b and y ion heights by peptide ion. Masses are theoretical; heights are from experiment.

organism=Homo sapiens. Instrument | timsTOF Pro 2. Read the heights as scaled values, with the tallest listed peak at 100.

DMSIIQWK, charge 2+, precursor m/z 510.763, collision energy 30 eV
247.07 29 b2
333.19 31 y2
334.11 63 b3
461.25 51 y3
560.27 19 b5
574.33 92 y4
687.42 65 y5
774.45 100 y6
905.49 49 y7

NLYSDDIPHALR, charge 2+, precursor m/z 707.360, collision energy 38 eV
288.20 90 y2
391.20 39 b3
496.30 54 y4
593.35 44 y5
706.44 100 y6
708.28 33 b6
821.46 44 y7
936.49 28 y8
1023.52 36 y9
1055.48 36 b9
1126.52 22 b10
1186.59 39 y10

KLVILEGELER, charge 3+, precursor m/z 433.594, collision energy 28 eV
242.19 17 b2
304.16 17 y2
341.25 39 b3
417.25 52 y3
454.34 100 b4
546.29 61 y4
567.42 17 b5
603.31 62 y5
696.47 27 b6
732.35 87 y6
753.49 16 b7
845.44 12 y7
882.53 7 b8
1057.59 2 y9

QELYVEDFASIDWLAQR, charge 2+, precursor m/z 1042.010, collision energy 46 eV
258.11 100 b2
303.18 81 y2
371.19 83 b3
374.21 50 y3
487.30 73 y4
534.26 51 b4
633.32 73 b5
673.38 74 y5
762.37 38 b6
788.40 52 y6
877.39 54 b7
901.49 66 y7
988.52 9 y8
1024.46 35 b8
1059.56 33 y9
1095.50 63 b9
1206.63 50 y10
1321.65 34 y11
1410.64 9 b12
1450.70 71 y12
1549.76 34 y13

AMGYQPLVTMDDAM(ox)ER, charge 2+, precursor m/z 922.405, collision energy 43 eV
423.17 93 b4
522.23 42 y4
551.23 31 b5
637.26 61 y5
648.28 39 b6
752.29 60 y6
761.37 48 b7
860.43 100 b8
883.33 12 y7
961.48 41 b9
984.38 53 y8
1083.44 31 y9
1092.52 31 b10
1196.53 34 y10
1207.55 21 b11
1293.58 94 y11
1322.58 23 b12
1421.64 33 y12

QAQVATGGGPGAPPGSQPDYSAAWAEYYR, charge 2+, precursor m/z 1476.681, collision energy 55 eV
498.27 68 b5
501.25 51 y3
599.31 43 b6
630.29 100 y4
701.33 67 y5
770.38 73 b9
887.40 74 y6
958.44 28 y7
995.49 37 b12
1116.51 40 y9
1461.71 12 b17

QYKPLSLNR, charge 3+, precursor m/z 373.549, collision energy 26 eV
402.25 31 y3
414.26 58 y7++
489.28 100 y4
602.36 37 y5
699.41 51 y6
827.51 17 y7

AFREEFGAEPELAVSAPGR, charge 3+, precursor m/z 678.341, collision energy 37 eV
329.19 46 y7++
329.19 51 y3
375.21 49 b3
400.23 70 y4
419.20 25 b7++
454.72 21 b8++
487.26 56 y5
498.78 37 y10++
504.26 26 b4
519.24 62 b9++
567.76 49 b10++
586.33 100 y6
627.33 28 y13++
632.29 39 b11++
633.30 16 b5
657.37 61 y7
765.38 22 y15++
770.45 81 y8
780.37 23 b6
817.40 34 b15++
837.39 4 b7
899.49 42 y9
908.43 53 b8
996.55 44 y10
1037.47 95 b9
1263.56 20 b11
1447.69 15 b13

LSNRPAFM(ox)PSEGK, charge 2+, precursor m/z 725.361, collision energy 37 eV
420.21 18 y4
517.26 56 y5
786.43 21 b7
811.37 84 y7
882.40 100 y8
933.46 77 b8
1117.55 49 b10
1135.56 77 y10

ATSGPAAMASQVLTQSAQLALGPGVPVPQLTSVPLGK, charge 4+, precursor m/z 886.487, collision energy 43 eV
520.31 97 y10++
556.27 100 b7
773.45 88 y16++
814.50 75 y8
942.56 87 y9
973.44 99 b11
1039.61 84 y10
1072.51 79 b12
1235.74 51 y12
1391.83 13 y14
1545.90 29 y16